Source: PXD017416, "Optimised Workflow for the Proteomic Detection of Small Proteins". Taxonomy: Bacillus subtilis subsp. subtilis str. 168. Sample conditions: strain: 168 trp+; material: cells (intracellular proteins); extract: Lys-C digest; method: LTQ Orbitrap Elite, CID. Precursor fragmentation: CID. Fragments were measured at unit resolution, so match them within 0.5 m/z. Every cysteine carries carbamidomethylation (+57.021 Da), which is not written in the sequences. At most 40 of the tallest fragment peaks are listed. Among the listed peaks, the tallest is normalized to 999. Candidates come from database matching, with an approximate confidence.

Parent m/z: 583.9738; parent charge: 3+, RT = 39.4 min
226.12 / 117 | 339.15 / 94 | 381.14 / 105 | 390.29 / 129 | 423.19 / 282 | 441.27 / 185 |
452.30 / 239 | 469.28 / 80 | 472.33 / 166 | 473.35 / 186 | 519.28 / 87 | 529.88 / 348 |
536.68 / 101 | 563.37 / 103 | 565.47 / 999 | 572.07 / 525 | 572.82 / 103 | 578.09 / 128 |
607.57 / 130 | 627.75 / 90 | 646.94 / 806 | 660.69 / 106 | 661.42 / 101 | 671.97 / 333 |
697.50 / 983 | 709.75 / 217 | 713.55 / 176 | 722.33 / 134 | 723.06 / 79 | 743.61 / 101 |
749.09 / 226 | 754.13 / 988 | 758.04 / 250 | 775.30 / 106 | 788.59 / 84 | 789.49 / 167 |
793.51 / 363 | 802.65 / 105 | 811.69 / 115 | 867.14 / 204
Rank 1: QDITYALRQAAETAAK
Posterior probability: 99%
Modified residues: none | Precursor mass error: -3.5 ppm | Bond coverage: 11 of 15 | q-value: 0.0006 | Protein: Fructosamine kinase FrlD (frlD, O32153) | Protein positions: 241-256 | Taxon: Bacillus subtilis | Order taken from the database: T13-K16
Fragment assignments: {"226.12": "b2-H2O", "339.15": "b3-H2O", "390.29": "y4", "441.27": "b4-NH3", "472.33": "b8-H2O^2", "473.35": "y9^2", "519.28": "y5", "529.88": "y10^2", "565.47": "y11^2", "572.07": "b10-H2O^2", "578.09": "prec-H2O^3", "607.57": "b11-H2O^2", "646.94": "y12^2", "661.42": "y7", "671.97": "b12-H2O^2", "697.50": "y13^2", "722.33": "b13-H2O^2", "754.13": "y14^2", "758.04": "b14-H2O^2", "789.49": "y8", "793.51": "b15-H2O^2", "802.65": "b15^2 or y15-H2O^2", "811.69": "y15^2"}